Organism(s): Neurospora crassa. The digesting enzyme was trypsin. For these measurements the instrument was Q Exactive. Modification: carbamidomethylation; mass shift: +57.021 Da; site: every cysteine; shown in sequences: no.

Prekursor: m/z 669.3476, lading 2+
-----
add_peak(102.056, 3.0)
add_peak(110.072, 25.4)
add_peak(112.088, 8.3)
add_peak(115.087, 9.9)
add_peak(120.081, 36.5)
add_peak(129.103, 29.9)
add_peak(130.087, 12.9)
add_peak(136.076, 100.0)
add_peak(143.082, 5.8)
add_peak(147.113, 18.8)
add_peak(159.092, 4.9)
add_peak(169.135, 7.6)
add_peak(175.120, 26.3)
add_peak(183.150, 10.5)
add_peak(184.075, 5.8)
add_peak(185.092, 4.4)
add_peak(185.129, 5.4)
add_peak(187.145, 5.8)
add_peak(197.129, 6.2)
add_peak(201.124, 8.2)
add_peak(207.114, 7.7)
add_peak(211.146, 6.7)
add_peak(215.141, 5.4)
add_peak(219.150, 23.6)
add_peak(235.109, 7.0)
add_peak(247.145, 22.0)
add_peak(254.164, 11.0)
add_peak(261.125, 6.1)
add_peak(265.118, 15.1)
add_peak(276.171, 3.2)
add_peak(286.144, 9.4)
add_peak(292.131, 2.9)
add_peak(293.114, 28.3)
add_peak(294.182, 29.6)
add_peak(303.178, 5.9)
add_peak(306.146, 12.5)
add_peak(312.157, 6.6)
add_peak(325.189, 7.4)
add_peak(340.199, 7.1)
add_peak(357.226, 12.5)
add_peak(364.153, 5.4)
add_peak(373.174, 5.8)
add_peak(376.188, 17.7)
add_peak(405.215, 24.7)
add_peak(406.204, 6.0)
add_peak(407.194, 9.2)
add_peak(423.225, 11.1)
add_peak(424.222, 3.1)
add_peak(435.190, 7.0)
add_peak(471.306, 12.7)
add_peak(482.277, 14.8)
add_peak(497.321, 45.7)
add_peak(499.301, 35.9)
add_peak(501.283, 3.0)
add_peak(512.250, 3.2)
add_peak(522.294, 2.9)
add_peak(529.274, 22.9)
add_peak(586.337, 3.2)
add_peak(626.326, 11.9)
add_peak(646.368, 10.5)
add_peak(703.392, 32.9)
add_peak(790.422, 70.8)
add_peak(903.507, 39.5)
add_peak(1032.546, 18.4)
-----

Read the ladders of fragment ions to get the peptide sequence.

Taking the precursor at m/z 669.3476 with its charge of 2+, we get a neutral mass of 1336.681 Da.

y series | from C-terminus | start H2O + H+ (19.018):
y1 175.120: +156.102 = R
y2 303.178: +128.058 = Q
y4 499.301: +196.123 = perhaps P + V (order unknown)
y5 646.368: +147.067 = F
y6 703.392: +57.024 = G
y7 790.422: +87.030 = S
y8 903.507: +113.085 = L/I
y9 1032.546: +129.039 = E
Subtract the last y ion from the whole peptide (MH+): 305.14 = residues not identified by this step

Take a proton (1.007) as the start and read the b series from the N-terminus:
b2 143.082: +142.075 = tentatively A + A
b3 306.146: +163.064 = Y
b4 435.190: +129.044 = E

What the steps support is {142.075}YELSGF{196.123}QR; they leave the rest open. L = Leu or Ile.

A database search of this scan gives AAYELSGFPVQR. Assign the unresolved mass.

142.075 Da is AA, whose residues add up to 142.074.
196.123 Da is PV, whose residues add up to 196.121.
Total: 1336.678 Da calculated, 1336.681 Da from the precursor.

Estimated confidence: secure
Assigned peaks: 102.056: immonium E | 112.088: immonium R-NH3 | 115.087: a2 | 120.081: immonium F | 136.076: immonium Y | 143.082: b2 | 169.135: internal-PV-CO | 175.120: y1 | 197.129: internal-PV | 201.124: internal-LS | 207.114: internal-AY-CO | 235.109: internal-AY | 265.118: internal-YE-CO | 292.131: internal-SGF | 293.114: internal-YE | 303.178: y2 | 306.146: b3 | 325.189: internal-PVQ | 364.153: internal-AYE | 405.215: internal-LSGF | 407.194: a4 | 435.190: b4 | 482.277: y4-NH3 | 499.301: y4 | 646.368: y5 | 703.392: y6 | 790.422: y7 | 903.507: y8 | 1032.546: y9